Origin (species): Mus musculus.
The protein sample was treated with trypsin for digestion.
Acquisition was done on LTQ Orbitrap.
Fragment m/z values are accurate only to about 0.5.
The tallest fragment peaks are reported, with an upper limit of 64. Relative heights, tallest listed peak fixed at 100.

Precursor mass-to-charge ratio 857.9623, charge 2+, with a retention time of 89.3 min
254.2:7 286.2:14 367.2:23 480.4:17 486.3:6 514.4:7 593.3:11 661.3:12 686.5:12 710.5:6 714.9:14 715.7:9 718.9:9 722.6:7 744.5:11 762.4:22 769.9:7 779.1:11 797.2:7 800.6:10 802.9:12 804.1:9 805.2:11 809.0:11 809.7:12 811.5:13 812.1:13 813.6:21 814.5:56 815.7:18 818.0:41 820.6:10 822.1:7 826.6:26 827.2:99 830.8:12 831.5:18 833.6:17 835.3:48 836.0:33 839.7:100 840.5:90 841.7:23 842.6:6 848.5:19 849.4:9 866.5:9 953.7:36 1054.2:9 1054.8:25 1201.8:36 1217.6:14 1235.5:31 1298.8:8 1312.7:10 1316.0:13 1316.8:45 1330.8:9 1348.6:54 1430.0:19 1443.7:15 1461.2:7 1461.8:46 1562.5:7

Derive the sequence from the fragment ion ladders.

Neutral mass 1713.910 Da (precursor m/z 857.9623, 2+).

The y series goes from the C-terminus, and its starting value is water plus a proton (19.018):
y ion 254.2: +235.2 = residues not identified by this step
y ion 367.2: +113.0 = L/I
y ion 480.4: +113.2 = L/I
y ion 593.3: +112.9 = L/I
y ion 722.6: +129.3 = E
y ion 809.7: +87.1 = S
y ion 866.5: +56.8 = G
y ion 953.7: +87.2 = S
y ion 1054.8: +101.1 = T
y ion 1201.8: +147.0 = F
y ion 1316.8: +115.0 = D
y ion 1430.0: +113.2 = L/I
Last y ion to MH+: 284.9 = a gap, perhaps E + R, or V + W

Reading the b ions from the N-terminus, with a proton (1.007) as the start:
b ion 286.2: +285.2 = a gap, perhaps E + R, or V + W
b ion 514.4: +228.2 = a gap, perhaps D + L/I, or E + V, or M + P, or N + N
b ion 661.3: +146.9 = F
b ion 762.4: +101.1 = T
b ion 1235.5: +473.1 = residues not identified by this step
b ion 1348.6: +113.1 = L/I
b ion 1461.8: +113.2 = L/I
From: last b ion; to: whole peptide (MH+ - H2O); difference: 235.1 = residues not identified by this step

Partial sequence: [gap 285.2]LDFTSGSELLL[gap 235.2]. L is written for L/I.

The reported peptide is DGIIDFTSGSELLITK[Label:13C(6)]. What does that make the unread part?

- DGI: calculated 285.132, observed 285.2
- TK[Label:13C(6)]: calculated 235.163, observed 235.2
Calculated mass 1713.913 Da; observed 1713.910 Da.

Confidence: confident, 99%
Peak assignments: 254.2 y2 | 286.2 b3 | 367.2 y3 | 480.4 y4 | 486.3 a5 | 514.4 b5 | 593.3 y5 | 661.3 b6 | 722.6 y6 | 744.5 b7-H2O | 762.4 b7 | 800.6 y15++ | 809.7 y7 | 831.5 b8-H2O | 866.5 y8 | 953.7 y9 | 1054.8 y10 | 1201.8 y11 | 1217.6 b12-H2O | 1235.5 b12 | 1298.8 y12-H2O | 1316.8 y12 | 1330.8 b13-H2O | 1348.6 b13 | 1430.0 y13 | 1443.7 b14-H2O | 1461.8 b14